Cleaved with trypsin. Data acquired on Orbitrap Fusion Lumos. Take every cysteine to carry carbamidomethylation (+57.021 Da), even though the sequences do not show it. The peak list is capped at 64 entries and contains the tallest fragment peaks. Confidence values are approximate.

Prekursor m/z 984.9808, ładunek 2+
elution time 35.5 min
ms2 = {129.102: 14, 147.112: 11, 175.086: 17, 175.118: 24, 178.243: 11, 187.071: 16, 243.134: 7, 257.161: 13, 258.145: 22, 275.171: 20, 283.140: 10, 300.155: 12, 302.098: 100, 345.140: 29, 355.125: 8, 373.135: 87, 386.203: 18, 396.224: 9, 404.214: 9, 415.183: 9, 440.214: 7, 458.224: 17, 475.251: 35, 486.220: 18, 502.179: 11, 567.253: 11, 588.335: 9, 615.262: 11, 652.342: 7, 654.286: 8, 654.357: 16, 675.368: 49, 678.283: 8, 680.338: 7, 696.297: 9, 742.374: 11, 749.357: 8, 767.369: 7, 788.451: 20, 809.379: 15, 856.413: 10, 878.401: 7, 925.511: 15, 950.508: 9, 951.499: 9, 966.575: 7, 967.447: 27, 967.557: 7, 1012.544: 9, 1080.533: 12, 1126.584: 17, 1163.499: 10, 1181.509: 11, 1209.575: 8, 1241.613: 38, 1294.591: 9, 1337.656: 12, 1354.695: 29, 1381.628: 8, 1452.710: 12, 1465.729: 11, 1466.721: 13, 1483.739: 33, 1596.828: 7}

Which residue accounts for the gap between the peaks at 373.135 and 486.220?
A gap of 113.085 fits leucine or isoleucine (L/I), residue mass 113.084.

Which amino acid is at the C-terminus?
Lysine (K).

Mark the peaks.
129.102	y1-H2O
147.112	y1
187.071	b2
243.134	int IE
257.161	y2-H2O
258.145	y2-NH3
275.171	y2
300.155	int DAI
302.098	b3
345.140	a4
355.125	b4-H2O
373.135	b4
386.203	y3-H2O
404.214	y3
415.183	int DDAI
458.224	y4-NH3
475.251	y4
486.220	b5
588.335	y5
615.262	b6
675.368	y6
742.374	y13^2
788.451	y7
925.511	y8
1012.544	y9
1126.584	y10
1163.499	b11-H2O
1181.509	b11
1241.613	y11
1294.591	b12
1354.695	y12
1381.628	b13
1465.729	y13-H2O
1466.721	y13-NH3
1483.739	y13
1596.828	y14

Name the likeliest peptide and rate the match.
{"ADDAIELDNSHISIAEQK": "99%"}

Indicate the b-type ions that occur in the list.
b2, b3, b4, b5, b6, b11, b12 and b13.

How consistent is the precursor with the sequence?
The calculated m/z equals 984.9791; accordingly, the error equals +1.7 ppm.